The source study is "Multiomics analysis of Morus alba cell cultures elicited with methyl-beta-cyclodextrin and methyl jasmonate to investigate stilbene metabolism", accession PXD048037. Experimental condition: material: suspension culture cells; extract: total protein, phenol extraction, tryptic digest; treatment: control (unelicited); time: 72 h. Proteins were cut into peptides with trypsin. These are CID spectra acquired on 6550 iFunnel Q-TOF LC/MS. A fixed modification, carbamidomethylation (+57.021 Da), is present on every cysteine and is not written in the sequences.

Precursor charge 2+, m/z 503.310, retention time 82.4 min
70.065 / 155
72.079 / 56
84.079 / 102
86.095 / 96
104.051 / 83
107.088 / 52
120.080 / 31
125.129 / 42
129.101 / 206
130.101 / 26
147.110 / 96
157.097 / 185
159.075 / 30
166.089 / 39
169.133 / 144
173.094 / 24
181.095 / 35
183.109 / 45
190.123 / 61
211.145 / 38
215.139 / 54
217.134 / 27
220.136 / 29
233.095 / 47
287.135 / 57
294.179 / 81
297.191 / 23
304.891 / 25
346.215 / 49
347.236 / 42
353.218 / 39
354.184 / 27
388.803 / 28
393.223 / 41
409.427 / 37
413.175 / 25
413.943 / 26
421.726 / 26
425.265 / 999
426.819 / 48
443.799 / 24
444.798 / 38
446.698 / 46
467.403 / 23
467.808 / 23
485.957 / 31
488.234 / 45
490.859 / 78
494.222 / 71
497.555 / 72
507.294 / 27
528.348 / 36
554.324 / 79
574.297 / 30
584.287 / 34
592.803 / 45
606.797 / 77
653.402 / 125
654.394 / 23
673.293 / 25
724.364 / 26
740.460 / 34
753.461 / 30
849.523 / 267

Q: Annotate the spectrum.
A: imm P 70.065, imm V 72.079, imm L/I 86.095, imm F 120.080, a2 129.101, y1 147.110, b2 157.097, y2 294.179, int(VVF) 346.215, b4 353.218, y7++ 425.265, int(VFLF) 507.294, y5 653.402, y7 849.523

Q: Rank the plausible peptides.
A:
1) GVPVVFLFK, near certain

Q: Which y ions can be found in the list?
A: y1, y2, y5 and y7.

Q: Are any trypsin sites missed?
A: Missed cleavages: none.

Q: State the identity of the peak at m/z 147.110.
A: Peak at m/z 147.110, assigned y1: the last residue (K), charge 1+.

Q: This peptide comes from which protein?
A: Thioredoxin M3 (L484_027517, W9RYA9, Morus notabilis), residues 137 to 145.